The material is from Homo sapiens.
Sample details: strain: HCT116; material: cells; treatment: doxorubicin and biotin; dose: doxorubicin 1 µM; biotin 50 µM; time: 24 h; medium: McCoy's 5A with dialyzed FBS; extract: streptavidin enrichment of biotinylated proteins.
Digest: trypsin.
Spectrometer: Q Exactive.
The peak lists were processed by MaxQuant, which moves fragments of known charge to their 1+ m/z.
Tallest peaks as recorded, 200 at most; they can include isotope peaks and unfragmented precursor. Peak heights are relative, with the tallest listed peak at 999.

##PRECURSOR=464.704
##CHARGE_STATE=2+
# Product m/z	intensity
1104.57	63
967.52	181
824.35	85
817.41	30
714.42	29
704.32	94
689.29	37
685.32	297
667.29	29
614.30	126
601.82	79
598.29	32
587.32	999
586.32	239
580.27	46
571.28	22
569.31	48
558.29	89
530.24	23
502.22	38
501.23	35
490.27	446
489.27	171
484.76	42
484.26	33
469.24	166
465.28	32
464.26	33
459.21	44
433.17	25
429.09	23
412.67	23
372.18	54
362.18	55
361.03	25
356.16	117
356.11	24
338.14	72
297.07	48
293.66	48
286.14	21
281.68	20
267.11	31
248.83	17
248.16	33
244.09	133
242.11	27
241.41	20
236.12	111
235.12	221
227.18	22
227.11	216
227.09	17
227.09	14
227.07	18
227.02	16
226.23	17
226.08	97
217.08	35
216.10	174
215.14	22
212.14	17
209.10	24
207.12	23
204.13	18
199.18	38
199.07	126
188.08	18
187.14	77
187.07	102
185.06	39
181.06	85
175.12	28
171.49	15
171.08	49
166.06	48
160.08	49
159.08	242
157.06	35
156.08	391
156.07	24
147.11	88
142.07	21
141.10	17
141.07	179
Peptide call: NESELEAH
Conf.: 99%
Alternatives: n/a
Mods: none | Chemical formula: C37H57N11O17 | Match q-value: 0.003 | Source protein: Cytoskeleton-associated protein 5 (CKAP5, Q14008) | Order not shown by the fragments: N1-E2
Fragment annotation: 156.08 [y1] | 209.10 [y2-H2O] | 216.10 [a2] | 226.08 [b2-H2O] | 227.07 [b2-NH3] | 227.11 [y2] | 244.09 [b2] | 338.14 [y3-H2O] | 356.16 [y3] | 372.18 [internal ELE] | 469.24 [y4] | 580.27 [y5-H2O] | 598.29 [y5] | 685.32 [y6]